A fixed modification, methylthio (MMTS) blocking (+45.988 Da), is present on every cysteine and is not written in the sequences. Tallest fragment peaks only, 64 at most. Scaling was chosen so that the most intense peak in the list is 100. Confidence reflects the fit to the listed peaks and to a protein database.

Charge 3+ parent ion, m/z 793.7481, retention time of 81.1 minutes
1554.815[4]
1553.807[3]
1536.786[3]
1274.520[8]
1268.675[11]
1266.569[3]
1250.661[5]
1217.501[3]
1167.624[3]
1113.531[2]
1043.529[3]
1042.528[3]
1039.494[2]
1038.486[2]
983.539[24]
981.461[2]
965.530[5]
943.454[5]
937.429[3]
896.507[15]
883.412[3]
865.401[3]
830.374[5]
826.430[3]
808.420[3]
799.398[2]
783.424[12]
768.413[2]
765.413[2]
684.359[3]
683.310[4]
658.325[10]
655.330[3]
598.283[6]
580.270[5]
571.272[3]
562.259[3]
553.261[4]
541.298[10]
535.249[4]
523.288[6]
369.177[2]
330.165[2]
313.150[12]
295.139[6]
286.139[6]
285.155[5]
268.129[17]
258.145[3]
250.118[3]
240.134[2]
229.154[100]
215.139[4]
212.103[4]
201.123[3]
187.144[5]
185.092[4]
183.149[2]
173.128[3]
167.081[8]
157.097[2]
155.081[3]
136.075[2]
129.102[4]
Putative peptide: KPVEETVLSPSTPSTPSTPGGTPL [0.90]
PTMs: none; Error: +0.3 ppm; Matched intensity: 69%; Cleavages seen: 9 of 23; Taxon: Marchantia polymorpha; Precursor neutral mass: 2378.222 Da; Termini: one end was not made by the enzyme; Order taken from the database: K1-T6, P10-S11, P13-T15, P16-T18, P19-T22, P23-L24
Matched peaks: 155.08 is internal-PG | 157.10 is internal-SP-28 | 167.08 is internal-SP-18 | 173.13 is internal-TV-28 | 185.09 is internal-SP | 201.12 is internal-TV | 212.10 is internal-PGG | 229.15 is y2 | 268.13 is internal-PST-18 | 286.14 is internal-PST | 313.15 is internal-TPGG | 330.17 is internal-ETV | 523.29 is y6-18 | 541.30 is y6 | 571.27 is internal-PSTPST | 655.33 is internal-PVEETV | 684.36 is b6 | 765.41 is b7-18 | 783.42 is b7 | 808.42 is y9-18 | 826.43 is y9 | 896.51 is b8 | 965.53 is b9-18 | 983.54 is b9 | 1167.62 is b11 | 1250.66 is b12-18 | 1268.68 is b12 | 1536.79 is b15-17 | 1553.81 is b15 | 1554.82 is b15 iso1

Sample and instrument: organism=Marchantia polymorpha. Digestion: trypsin. MS instrument: Orbitrap Exploris 480 | fragmentation: HCD.